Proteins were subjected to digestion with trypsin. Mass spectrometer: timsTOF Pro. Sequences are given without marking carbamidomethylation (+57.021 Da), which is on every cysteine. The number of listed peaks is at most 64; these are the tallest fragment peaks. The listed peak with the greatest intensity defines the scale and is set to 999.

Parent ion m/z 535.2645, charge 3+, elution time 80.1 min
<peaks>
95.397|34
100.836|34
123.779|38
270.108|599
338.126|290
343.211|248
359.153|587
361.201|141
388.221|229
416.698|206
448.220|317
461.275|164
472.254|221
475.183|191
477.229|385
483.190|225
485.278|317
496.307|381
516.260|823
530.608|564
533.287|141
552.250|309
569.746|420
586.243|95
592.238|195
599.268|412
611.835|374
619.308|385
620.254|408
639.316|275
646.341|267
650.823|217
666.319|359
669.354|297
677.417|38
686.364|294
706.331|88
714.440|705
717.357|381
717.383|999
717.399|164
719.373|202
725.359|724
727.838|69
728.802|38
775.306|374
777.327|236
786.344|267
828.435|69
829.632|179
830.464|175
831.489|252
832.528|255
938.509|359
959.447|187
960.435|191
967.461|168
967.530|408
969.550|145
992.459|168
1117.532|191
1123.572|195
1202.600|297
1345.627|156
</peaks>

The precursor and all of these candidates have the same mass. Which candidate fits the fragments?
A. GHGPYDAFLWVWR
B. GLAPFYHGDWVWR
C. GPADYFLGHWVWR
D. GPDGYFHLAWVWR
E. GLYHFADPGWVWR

The answer is GPDGYFHLAWVWR, option D. The number of matched b and y ions is 2 for A, 2 for B, 3 for C, 7 for D and 2 for E.

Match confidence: 0.99
Assignments: b3 at 270.108, y2 at 361.201, y12^3+ at 516.260, y4 at 646.341, b12-H2O^2+ at 706.331, y5 at 717.383, y11^2+ at 725.359, y6 at 830.464, y7 at 967.530